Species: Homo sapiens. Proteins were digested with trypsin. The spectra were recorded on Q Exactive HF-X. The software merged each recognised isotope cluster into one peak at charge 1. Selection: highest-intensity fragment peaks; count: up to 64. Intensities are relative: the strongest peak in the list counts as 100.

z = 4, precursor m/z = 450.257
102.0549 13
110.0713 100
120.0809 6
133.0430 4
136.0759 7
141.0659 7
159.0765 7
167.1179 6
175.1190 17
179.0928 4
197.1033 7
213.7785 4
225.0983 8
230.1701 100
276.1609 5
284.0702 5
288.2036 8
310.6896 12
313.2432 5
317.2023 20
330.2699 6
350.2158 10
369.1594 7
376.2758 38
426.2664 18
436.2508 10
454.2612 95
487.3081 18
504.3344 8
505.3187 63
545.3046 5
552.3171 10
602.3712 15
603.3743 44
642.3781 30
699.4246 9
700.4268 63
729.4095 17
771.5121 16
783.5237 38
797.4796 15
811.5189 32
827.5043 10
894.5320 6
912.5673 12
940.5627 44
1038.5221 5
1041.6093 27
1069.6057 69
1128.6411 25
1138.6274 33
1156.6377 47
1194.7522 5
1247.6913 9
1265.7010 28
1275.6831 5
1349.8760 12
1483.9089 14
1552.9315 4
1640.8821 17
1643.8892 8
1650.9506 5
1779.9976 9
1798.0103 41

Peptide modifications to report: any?
Yes. Present: a TMT 6/10/11-plex tag on the N-terminus, a TMT 6/10/11-plex tag on K1 and a TMT 6/10/11-plex tag on K8.

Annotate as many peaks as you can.
imm(E): 102.0549
imm(H): 110.0713
intact tag: 230.1701
y2-H2O: 487.3081
y2: 505.3187
y3: 642.3781
y4: 729.4095
a3: 783.5237
b3: 811.5189
a4: 912.5673
b4: 940.5627
a5: 1041.6093
b5: 1069.6057
a6: 1128.6411
b6-H2O: 1138.6274
b6: 1156.6377
b7-H2O: 1275.6831
b8: 1650.9506
precursor: 1798.0103

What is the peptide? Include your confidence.
[TMT6plex]-K[TMT6plex]SHEESHK[TMT6plex]E 95%

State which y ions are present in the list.
y2, y3 and y4.